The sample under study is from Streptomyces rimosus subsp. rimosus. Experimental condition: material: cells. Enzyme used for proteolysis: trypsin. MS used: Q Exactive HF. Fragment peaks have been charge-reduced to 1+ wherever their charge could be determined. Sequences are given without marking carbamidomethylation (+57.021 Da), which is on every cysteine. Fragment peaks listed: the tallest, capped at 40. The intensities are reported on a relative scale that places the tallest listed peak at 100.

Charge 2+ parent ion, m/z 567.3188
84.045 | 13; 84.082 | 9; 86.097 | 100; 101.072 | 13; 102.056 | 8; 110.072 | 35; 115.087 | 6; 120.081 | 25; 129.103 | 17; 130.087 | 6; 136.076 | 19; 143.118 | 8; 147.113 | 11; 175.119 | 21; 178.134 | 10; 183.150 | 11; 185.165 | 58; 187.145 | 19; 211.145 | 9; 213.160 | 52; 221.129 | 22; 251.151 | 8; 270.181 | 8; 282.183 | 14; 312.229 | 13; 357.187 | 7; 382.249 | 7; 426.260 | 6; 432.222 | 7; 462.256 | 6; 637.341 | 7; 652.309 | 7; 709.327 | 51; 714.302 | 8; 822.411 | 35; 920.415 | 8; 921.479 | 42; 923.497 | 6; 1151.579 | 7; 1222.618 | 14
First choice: LVVLGGYGAER
Reliability: 0.99
Other possibilities: none
Monoisotopic mass: 1132.6241 Da
Backbone bonds with an ion: 6 of 10
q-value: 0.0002
Peak annotations: y1+ at 175.119 | y4+ at 432.222 | y6+ at 652.309 | y7+ at 709.327 | y8+ at 822.411 | y9+ at 921.479 | b2+ at 213.160 | b3+ at 312.229 | y3-H2O+ at 357.187 | a2+ at 185.165 | int. VLG at 270.181 | imm E-H2O at 84.045 | imm L/I at 86.097 | imm E at 102.056 | imm Y at 136.076